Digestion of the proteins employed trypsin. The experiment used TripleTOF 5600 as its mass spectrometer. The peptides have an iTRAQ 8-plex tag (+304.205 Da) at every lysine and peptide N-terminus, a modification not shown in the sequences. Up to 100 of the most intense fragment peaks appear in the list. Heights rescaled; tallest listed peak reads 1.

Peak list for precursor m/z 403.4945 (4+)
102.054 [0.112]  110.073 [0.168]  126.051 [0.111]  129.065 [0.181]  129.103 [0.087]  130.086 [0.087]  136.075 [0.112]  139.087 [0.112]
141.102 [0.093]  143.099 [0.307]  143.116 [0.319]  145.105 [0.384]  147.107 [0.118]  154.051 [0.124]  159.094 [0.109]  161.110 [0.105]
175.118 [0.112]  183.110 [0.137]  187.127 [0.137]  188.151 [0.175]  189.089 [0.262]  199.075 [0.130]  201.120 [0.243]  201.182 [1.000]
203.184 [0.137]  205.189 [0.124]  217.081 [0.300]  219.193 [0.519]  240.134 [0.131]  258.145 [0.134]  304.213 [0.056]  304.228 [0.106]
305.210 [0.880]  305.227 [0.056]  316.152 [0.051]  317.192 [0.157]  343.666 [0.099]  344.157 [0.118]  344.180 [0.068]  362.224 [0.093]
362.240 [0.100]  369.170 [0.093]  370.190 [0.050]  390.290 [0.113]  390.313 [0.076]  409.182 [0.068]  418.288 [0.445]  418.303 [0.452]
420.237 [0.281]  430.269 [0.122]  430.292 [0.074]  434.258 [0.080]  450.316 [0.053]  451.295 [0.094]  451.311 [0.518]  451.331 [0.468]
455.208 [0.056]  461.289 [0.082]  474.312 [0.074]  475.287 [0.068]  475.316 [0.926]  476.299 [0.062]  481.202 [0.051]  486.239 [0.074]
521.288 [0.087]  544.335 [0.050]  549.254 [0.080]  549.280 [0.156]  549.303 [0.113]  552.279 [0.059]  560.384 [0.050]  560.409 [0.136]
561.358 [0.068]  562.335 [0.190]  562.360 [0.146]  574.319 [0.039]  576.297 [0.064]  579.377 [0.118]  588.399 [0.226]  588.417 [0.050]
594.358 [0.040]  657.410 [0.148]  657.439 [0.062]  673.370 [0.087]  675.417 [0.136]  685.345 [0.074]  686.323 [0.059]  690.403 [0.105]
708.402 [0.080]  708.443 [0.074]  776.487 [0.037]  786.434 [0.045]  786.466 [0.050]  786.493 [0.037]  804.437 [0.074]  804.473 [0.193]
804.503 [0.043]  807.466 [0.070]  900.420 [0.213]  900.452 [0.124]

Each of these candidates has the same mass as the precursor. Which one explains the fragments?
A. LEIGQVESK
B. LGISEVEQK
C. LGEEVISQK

B
b and y ions that find a matching peak: 2 for A, 9 for B and 4 for C.

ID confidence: very strong, 99%
Peak labels: 451.311: y1 +K, 579.377: y2 +Q, 708.402: y3 +E, 807.466: y4 +V, 418.303: b1 +L, 475.316: b2 +G, 588.399: b3 +I, 675.417: b4 +S, 804.473: b5 +E, 561.358: y2-18, 562.360: y2-17, 690.403: y3-18, 657.410: b4-18, 786.466: b5-18, 390.313: a1, 560.409: a3, 776.487: a5, 240.134: int(GIS-18), 258.145: int(GIS), 316.152: int(SEV), 102.054: immonium E, 305.210: cleaved tag